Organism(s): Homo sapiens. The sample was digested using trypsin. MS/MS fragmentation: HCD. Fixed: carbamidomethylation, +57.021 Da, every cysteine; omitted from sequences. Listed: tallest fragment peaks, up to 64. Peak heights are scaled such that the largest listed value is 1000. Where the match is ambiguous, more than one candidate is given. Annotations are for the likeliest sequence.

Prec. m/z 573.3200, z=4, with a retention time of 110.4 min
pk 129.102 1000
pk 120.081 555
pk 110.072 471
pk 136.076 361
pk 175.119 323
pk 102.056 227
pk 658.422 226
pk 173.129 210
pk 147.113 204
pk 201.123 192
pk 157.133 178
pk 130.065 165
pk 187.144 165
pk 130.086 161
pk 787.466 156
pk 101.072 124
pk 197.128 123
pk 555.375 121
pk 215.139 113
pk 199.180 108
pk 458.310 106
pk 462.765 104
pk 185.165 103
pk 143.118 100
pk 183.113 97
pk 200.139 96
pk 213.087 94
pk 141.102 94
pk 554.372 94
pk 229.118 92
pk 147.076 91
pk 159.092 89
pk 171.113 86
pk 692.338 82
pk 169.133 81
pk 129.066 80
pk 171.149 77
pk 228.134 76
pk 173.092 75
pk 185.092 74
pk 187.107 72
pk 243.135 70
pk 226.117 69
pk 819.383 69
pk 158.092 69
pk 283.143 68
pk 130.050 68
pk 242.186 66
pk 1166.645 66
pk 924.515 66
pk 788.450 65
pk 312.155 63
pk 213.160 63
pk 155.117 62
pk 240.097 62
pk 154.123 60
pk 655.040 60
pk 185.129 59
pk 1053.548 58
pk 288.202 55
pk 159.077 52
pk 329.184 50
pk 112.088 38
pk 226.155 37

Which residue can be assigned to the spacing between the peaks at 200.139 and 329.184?
The interval measures 129.045 and matches glutamate (E), residue mass 129.043.

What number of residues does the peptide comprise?
20 residues long.

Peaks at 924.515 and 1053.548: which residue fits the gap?
For a gap of 129.033, the match is glutamate (E), with residue mass 129.043.

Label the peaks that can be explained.
| m/z | ion |
|---|---|
| 175.119 | y1 +R |
| 288.202 | y2 +L |
| 458.310 | y4 +GL |
| 658.422 | y6 +SL |
| 787.466 | y7 +E |
| 924.515 | y8 +H |
| 462.765 | y8++ |
| 1053.548 | y9 +E |
| 1166.645 | y10 +L |
| 200.139 | b2 +KA |
| 329.184 | b3 +E |
| 158.092 | y1-NH3 |
| 554.372 | y5-NH3 |
| 183.113 | b2-NH3 |
| 312.155 | b3-NH3 |
| 101.072 | immonium Q |
| 102.056 | immonium E |
| 110.072 | immonium H |
| 112.088 | immonium R-NH3 |

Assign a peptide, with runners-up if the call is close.
KAEPSLKEQILEHESLGLLR, highly likely

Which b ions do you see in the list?
b2 and b3.

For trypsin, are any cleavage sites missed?
The enzyme failed to cut after K1 and K7, giving a count of 2.